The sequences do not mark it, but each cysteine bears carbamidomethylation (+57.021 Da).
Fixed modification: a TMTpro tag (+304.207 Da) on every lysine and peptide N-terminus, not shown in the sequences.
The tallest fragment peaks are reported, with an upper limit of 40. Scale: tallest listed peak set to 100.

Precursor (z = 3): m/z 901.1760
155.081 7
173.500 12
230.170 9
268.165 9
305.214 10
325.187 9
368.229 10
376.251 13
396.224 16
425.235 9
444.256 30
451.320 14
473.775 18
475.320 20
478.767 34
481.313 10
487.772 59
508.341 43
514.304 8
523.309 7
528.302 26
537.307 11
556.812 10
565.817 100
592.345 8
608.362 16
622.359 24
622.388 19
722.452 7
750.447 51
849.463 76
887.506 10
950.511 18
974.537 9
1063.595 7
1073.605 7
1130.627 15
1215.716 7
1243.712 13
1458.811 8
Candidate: AVFQHSVGLPGLGALTPEDGK
Probability correct: 99%
PTMs: only the fixed ones
Molecular formula: C110[13C]14H199N27[15N]4O35
Share of listed intensity explained: 88%
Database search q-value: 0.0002
Precursor neutral mass: 2700.506 Da
Order not shown by the fragments: P10-A14, P17-D19
Assigned peaks:
ion	m/z
y(1)	451.320
y(2)	508.341
y(5)	849.463
y(5)++	425.235
y(6)	950.511
y(7)	1063.595
y(12)	1458.811
b(1)	376.251
b(2)	475.320
b(3)	622.388
b(4)	750.447
b(5)	887.506
b(5)++	444.256
b(6)	974.537
b(6)++	487.772
b(7)	1073.605
b(7)++	537.307
b(8)	1130.627
b(8)++	565.817
b(9)	1243.712
b(9)++	622.359
b(6)-H2O++	478.767
b(7)-H2O++	528.302
b(8)-H2O++	556.812
a(4)	722.452
a(9)	1215.716
int(PG)	155.081
int(GLP)	268.165
int(GLPG)	325.187
int(PGLGA)	396.224
intact tag	305.214

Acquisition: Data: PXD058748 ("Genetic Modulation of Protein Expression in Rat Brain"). Sample origin: Rattus norvegicus. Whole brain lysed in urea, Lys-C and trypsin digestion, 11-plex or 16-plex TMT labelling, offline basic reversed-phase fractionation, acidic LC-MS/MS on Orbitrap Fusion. The sample: material: whole brain. Digestion: trypsin. Measured on Orbitrap Fusion (HCD).